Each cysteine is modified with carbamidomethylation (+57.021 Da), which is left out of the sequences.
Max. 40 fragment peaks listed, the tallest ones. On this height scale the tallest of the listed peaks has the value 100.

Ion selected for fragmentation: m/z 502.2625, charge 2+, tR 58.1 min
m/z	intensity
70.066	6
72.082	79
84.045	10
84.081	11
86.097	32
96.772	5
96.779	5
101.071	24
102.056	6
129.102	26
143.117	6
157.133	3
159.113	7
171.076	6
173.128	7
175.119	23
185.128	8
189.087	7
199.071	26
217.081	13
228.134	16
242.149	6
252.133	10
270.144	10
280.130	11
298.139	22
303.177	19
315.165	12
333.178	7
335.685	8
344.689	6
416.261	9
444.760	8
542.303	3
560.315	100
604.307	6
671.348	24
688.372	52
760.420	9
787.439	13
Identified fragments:
- imm(V), 72.082
- imm(E-H2O), 84.045
- imm(L/I), 86.097
- imm(Q), 101.071
- a1, 102.056
- y1, 175.119
- a2, 189.087
- b2-H2O, 199.071
- b2, 217.081
- int. VQ, 228.134
- int. IQ, 242.149
- b3-H2O, 298.139
- y2, 303.177
- int. SVQ, 315.165
- y6-H2O(2+), 335.685
- y6(2+), 344.689
- y3, 416.261
- y5-H2O, 542.303
- y5, 560.315
- y6-NH3, 671.348
- y6, 688.372
- y7, 787.439
Sequence: ESVQGSIQR (prob. 99%)
Modified residues: none
Chemical formula: C40H70N14O16
Calculated mass: 1002.5094 Da
Precursor error: +1.0 ppm
Observed mass: 1002.510 Da
Specificity: one end was not made by the enzyme
Residues the ladder does not order: E1-S2, G5-S6

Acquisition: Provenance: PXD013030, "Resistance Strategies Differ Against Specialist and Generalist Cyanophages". Recorded for this sample: organism: Synechococcus; treatment: cyanophage infection. Proteolysis: trypsin. MS2 spectra: HCD, acquired on Q Exactive.